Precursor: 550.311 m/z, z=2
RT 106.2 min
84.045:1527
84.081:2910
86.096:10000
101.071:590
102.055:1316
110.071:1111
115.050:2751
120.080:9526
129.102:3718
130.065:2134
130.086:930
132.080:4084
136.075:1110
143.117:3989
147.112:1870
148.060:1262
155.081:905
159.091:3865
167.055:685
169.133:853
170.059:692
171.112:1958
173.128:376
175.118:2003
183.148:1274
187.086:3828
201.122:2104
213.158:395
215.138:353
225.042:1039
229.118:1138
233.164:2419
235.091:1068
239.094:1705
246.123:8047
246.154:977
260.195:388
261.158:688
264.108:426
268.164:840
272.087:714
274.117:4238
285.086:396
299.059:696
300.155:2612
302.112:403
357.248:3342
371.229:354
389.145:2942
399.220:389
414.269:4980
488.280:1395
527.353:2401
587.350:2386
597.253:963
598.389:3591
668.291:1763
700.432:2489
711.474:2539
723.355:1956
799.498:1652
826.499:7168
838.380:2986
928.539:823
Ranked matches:
  SWDIALGPLK (99%)
Calculated monoisotopic mass: 1098.6073 Da
Share of listed intensity explained: 49%
Bond coverage: 8 of 9
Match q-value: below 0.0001
From protein: ER membrane protein complex subunit 4 (MEDL_14068, A0A8S3QWU9)
Location: 64-73
Species: Mytilus edulis
Order not fixed by the main ion series: S1-W2
Peaks accounted for:
- K-NH3 immonium, 84.081
- L/I immonium, 86.096
- y1-H2O, 129.102
- y1-NH3, 130.086
- y1, 147.112
- GP internal, 155.081
- W immonium, 159.091
- DI-CO internal, 201.122
- DI internal, 229.118
- a2, 246.123
- y2, 260.195
- LGP internal, 268.164
- b2, 274.117
- WD internal, 302.112
- y3, 357.248
- b3, 389.145
- y4, 414.269
- y5, 527.353
- y6, 598.389
- y7, 711.474
- y8, 826.499
Likely co-fragmented peptide: GIEVLVLEAR/2 at m/z 549.83, with b2 171.112, y1 175.118, y2 246.154, b3 300.155, b4 399.220, y4 488.280, y5 587.350, y6 700.432, y7 799.498, y8 928.539

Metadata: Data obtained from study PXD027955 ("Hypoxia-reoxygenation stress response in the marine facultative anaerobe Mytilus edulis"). The specimen is from Mytilus edulis. The sample: material: digestive gland mitochondria; extract: phosphoprotein enrichment; treatment: normoxic control. Protease used: trypsin. Note that the instrument was Q Exactive.